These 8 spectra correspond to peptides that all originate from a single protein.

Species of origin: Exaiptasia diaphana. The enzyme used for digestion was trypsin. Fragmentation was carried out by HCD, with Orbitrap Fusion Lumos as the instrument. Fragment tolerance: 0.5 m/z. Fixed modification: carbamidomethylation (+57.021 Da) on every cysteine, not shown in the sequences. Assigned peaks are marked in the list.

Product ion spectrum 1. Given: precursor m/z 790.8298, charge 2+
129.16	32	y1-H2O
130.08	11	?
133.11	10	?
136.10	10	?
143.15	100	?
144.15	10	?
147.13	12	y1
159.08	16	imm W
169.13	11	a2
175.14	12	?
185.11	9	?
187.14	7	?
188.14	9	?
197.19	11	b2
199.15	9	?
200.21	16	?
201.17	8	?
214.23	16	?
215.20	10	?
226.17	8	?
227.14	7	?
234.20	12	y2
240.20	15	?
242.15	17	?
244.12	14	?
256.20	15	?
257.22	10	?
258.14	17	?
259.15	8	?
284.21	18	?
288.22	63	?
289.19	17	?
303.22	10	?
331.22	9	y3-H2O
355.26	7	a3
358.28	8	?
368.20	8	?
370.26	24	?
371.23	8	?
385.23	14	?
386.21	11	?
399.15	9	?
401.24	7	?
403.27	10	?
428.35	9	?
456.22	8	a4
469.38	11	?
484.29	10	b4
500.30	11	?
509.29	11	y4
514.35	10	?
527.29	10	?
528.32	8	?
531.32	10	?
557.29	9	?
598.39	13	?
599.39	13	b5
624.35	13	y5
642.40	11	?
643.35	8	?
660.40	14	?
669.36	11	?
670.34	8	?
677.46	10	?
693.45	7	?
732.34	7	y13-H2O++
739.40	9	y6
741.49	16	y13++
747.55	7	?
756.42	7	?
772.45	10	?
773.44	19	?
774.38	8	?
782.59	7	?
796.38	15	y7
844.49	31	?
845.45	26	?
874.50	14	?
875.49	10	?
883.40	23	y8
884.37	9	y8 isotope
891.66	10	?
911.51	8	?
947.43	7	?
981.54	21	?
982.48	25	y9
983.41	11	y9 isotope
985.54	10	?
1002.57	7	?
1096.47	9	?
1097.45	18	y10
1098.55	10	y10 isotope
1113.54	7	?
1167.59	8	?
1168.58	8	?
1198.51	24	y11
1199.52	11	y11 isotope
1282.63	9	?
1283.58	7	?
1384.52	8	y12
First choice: VPWTDVSGDDCDSK 0.99

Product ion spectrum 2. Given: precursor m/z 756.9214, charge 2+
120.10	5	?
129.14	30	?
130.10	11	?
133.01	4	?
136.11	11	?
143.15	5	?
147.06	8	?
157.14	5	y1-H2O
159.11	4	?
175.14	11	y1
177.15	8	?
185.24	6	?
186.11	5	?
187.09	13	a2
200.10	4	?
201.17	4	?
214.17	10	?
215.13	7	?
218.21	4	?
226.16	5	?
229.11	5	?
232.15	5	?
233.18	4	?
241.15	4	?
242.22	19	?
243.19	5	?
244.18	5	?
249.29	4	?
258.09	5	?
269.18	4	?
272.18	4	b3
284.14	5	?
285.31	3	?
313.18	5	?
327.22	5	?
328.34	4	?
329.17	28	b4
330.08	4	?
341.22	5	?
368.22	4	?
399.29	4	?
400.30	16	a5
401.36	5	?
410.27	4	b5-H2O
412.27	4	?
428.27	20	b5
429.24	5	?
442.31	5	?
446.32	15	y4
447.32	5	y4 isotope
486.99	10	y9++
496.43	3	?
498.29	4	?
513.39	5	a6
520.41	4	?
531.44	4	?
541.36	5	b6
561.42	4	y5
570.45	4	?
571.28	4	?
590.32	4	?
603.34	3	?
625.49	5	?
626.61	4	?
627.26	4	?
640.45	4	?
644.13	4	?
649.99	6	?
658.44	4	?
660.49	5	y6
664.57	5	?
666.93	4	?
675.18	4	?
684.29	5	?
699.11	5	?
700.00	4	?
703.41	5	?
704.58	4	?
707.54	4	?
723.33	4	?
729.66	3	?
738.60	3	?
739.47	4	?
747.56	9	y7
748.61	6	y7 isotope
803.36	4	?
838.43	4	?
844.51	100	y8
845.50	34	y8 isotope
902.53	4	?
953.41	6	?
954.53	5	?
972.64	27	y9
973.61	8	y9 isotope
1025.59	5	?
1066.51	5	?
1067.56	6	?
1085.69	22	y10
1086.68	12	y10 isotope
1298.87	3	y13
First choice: DVGGVLKPSVDVTAR 0.99

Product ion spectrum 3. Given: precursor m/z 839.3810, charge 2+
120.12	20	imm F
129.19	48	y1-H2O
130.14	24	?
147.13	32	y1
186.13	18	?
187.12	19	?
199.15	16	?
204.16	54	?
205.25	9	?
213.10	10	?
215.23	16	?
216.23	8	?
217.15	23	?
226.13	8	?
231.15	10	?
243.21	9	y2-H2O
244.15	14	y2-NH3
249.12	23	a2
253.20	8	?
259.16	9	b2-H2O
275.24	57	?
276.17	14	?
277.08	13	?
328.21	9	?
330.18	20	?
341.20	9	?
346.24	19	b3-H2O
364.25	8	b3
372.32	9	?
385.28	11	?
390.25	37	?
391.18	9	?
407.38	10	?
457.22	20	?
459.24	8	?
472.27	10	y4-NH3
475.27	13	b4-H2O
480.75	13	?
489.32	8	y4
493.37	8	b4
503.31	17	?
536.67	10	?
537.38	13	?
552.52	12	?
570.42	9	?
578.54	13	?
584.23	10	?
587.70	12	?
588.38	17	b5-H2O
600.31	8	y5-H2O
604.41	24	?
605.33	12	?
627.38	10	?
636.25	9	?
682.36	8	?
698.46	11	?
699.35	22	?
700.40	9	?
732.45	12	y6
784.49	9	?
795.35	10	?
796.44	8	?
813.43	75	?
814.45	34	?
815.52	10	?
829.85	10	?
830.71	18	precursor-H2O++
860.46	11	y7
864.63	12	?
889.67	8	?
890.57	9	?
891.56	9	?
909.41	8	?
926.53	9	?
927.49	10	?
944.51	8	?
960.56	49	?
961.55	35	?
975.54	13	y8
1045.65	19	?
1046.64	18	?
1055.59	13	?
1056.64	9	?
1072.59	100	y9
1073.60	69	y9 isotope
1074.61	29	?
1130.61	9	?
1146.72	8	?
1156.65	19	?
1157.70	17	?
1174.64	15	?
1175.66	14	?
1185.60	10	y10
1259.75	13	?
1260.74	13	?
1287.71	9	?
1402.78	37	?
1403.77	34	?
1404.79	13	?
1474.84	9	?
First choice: EFSELPDQNEDLNK 0.99

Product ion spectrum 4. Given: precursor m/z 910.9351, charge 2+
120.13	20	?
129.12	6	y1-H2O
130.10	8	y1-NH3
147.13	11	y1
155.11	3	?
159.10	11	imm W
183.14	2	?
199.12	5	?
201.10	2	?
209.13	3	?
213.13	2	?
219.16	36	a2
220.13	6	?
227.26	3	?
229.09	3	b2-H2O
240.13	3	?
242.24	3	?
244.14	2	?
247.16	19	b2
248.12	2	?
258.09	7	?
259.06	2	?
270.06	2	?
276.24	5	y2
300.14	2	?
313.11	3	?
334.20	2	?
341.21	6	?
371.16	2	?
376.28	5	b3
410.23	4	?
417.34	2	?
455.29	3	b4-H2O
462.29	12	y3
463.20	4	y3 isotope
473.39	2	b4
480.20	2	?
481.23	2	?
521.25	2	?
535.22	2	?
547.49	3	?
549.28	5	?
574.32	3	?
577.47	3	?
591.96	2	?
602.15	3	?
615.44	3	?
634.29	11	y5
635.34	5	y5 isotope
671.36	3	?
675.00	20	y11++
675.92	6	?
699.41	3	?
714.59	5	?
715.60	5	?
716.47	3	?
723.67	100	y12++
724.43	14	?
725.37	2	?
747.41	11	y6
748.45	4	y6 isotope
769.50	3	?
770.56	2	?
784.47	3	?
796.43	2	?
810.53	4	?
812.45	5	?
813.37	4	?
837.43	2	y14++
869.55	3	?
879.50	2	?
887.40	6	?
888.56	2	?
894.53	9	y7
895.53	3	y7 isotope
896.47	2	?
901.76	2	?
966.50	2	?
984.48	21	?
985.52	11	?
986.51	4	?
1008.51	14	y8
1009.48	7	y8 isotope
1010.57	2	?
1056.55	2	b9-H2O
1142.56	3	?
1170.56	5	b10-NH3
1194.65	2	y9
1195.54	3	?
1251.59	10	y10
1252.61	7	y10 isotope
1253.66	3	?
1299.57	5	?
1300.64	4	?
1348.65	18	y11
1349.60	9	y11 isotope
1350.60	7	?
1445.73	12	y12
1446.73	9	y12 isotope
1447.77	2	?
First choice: FVEPPGWNFLGDWEK 0.99

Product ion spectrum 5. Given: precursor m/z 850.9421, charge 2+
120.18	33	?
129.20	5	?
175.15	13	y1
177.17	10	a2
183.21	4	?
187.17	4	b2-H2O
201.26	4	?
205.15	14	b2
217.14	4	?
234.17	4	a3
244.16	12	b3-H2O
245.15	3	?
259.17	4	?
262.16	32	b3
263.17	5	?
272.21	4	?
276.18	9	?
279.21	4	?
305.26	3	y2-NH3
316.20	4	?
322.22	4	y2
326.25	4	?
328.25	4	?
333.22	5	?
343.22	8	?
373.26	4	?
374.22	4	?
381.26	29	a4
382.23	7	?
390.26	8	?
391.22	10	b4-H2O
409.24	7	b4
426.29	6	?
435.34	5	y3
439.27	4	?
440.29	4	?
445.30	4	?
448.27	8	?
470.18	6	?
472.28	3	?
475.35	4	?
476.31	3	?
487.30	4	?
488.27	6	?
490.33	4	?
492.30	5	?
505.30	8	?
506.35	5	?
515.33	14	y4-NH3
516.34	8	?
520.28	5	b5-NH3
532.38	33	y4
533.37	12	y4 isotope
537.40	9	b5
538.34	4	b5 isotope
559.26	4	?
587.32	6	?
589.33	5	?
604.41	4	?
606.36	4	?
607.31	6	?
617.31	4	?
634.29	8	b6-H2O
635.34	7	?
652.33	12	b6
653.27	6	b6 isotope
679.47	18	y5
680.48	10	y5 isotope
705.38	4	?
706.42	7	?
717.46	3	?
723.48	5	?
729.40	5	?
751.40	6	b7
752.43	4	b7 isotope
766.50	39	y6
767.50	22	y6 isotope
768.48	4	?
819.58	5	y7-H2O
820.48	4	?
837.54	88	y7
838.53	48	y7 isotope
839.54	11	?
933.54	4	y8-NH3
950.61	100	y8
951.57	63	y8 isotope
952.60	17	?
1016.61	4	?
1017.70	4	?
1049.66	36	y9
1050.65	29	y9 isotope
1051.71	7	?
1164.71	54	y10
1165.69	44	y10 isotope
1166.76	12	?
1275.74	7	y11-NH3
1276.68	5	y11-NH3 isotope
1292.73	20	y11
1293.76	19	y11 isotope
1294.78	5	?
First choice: FGGFQDVIASFPLFR 0.99

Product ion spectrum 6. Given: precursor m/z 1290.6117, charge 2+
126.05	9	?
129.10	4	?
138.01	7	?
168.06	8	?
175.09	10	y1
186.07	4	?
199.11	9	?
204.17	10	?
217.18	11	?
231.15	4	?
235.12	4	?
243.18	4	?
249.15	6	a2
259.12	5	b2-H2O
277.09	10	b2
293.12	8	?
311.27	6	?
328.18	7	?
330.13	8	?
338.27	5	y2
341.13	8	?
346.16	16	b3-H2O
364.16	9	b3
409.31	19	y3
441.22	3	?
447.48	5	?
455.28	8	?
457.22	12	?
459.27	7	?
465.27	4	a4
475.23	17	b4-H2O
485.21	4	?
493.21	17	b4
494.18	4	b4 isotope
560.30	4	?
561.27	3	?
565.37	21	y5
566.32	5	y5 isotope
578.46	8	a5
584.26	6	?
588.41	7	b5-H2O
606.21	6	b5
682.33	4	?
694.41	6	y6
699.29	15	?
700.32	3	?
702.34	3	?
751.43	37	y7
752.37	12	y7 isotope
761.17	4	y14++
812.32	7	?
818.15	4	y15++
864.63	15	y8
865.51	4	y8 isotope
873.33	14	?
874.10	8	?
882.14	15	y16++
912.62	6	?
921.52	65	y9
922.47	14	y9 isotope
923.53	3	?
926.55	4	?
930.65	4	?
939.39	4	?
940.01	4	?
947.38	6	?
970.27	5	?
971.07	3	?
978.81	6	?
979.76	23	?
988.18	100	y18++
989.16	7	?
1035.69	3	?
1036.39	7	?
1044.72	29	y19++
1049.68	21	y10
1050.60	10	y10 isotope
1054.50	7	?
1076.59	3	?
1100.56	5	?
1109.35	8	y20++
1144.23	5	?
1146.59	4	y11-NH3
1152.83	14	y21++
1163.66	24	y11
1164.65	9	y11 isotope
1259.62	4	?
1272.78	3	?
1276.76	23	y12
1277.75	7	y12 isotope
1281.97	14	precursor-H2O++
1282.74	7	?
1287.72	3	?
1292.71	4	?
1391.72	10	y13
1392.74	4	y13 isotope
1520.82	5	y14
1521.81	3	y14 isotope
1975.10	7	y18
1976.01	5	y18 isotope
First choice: EFSELPDQNEDLNKGIGEGVAYR 0.99

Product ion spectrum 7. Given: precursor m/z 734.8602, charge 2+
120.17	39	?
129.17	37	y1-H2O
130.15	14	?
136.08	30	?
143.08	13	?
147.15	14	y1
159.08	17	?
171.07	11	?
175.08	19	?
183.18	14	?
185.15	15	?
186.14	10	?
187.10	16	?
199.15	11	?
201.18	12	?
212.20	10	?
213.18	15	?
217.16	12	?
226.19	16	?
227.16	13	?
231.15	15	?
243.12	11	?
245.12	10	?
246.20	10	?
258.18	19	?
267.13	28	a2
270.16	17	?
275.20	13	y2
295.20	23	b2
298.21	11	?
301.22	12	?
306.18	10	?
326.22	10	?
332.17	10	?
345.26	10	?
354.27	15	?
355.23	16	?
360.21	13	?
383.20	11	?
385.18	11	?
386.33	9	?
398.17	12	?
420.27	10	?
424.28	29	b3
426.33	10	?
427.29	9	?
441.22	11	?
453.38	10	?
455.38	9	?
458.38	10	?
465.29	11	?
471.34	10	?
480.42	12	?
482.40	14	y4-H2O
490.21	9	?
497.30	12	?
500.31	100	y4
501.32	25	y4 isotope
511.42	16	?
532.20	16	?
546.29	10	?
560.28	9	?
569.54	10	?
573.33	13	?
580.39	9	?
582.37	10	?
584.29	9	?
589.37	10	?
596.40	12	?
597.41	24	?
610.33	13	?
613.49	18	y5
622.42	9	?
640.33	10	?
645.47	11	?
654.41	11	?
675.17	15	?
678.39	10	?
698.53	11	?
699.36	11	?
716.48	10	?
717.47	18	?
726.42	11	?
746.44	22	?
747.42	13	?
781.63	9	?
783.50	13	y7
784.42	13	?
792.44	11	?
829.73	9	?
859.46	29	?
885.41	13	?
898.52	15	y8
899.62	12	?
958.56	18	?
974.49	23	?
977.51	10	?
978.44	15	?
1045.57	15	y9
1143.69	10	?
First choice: M(+15.99)FEFDAVIPQQK 0.99

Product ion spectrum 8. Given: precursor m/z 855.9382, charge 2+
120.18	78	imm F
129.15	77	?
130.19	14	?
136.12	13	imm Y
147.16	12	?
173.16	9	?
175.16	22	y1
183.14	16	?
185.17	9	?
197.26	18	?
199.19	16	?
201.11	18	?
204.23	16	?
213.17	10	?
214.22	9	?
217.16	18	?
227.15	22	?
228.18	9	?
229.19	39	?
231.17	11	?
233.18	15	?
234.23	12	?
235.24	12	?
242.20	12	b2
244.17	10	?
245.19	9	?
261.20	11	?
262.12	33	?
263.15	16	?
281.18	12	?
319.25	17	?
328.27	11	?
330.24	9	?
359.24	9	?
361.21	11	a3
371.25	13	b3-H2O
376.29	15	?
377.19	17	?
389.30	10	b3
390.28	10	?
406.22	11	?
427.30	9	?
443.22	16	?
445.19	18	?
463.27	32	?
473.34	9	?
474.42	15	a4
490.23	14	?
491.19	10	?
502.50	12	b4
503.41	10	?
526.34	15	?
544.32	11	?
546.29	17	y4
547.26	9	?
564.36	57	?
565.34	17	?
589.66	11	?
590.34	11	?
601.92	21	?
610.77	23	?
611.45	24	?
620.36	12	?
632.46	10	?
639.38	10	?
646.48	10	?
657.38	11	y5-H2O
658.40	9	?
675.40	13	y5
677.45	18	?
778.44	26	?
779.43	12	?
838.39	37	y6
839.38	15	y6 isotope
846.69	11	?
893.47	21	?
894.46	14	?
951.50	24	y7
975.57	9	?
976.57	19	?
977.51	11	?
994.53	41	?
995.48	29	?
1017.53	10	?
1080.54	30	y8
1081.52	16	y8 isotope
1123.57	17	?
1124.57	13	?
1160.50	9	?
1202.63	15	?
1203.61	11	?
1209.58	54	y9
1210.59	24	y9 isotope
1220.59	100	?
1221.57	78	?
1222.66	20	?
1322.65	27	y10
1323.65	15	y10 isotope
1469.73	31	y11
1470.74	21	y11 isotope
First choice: KIFIEEIYEQQDR 0.99

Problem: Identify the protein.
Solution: C2 domain-containing protein (A0A913YG55).